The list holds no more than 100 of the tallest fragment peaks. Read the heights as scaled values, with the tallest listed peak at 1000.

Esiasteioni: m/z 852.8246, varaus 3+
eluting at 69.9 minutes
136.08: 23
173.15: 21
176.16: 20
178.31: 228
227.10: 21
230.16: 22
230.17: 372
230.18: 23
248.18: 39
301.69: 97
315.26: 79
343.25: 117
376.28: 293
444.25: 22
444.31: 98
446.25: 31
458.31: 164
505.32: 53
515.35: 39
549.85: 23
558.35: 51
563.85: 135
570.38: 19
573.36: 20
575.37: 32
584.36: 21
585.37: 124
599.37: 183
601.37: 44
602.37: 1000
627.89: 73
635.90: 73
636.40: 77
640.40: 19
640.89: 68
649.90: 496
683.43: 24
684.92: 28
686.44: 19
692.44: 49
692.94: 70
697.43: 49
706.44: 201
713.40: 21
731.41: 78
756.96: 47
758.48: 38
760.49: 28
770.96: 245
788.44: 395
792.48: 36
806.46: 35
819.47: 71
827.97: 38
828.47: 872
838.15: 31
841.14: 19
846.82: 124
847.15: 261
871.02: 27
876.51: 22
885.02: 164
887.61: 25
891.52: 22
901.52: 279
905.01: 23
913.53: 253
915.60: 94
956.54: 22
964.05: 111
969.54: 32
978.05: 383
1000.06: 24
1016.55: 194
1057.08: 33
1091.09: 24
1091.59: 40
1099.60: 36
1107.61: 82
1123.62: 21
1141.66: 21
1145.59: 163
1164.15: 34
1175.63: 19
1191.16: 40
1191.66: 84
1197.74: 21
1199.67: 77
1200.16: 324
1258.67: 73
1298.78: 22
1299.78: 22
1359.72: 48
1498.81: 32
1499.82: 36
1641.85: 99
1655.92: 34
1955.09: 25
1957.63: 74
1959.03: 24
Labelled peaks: 376.28 y1, 505.32 y2, 602.37 y3, 301.69 y3++, 731.41 y4, 788.44 y5, 901.52 y6, 1016.55 y7, 1145.59 y8, 1258.67 y9, 1359.72 y10, 1641.85 y13, 1000.06 y14++, 1057.08 y15++, 1107.61 y16++, 343.25 b1, 444.31 b2, 558.35 b3, 915.60 b4, 458.31 b4++, 563.85 b6++, 1197.74 b7, 599.37 b7++, 1298.78 b8, 649.90 b8++, 706.44 b9++, 770.96 b10++, 828.47 b11++, 885.02 b12++, 913.53 b13++, 1955.09 b14, 978.05 b14++, 1091.09 b16++, 584.36 y3-H2O, 713.40 y4-H2O, 640.89 b8-H2O++, 697.43 b9-H2O++, 819.47 b11-H2O++, 876.51 b12-NH3++, 905.01 b13-NH3++, 969.54 b14-NH3++, 315.26 a1, 887.61 a4, 846.82 prec-H2O+++, 847.15 prec-NH3+++, 227.10 EP internal, 573.36 TNK[+229.1629] internal, 640.40 K[+229.1629]PNA internal, 230.17 intact tag, 1091.59 b16++ isotope, 1299.78 b8 isotope
Leading candidate: [+229.1629]-LTNK[+229.1629]PNATIEDLGEPEK[+229.1629] (99%)
PTMs: a TMT 6/10/11-plex tag on the N-terminus, a TMT 6/10/11-plex tag on K4 and a TMT 6/10/11-plex tag on K17
Formula: C104[13C]12H193N24[15N]3O36
Monoisotopic mass: 2555.4415 Da
Mass error: +4.1 ppm
Explained intensity: 76%
Bond coverage: 15 of 16
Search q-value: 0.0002
Stretches of unproven order: P5-N6

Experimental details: Source species: Arabidopsis thaliana. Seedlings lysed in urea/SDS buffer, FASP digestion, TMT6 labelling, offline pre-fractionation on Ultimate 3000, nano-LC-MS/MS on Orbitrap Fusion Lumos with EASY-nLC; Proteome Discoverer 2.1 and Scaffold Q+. Recorded for this sample: strain: Col-4; material: seedlings; genotype: wild type; medium: half-strength Murashige and Skoog, 1% sucrose, agar; fraction: 5. For digestion, trypsin was used. Mass spectrometer: Orbitrap Fusion Lumos. Fragmentation method: HCD.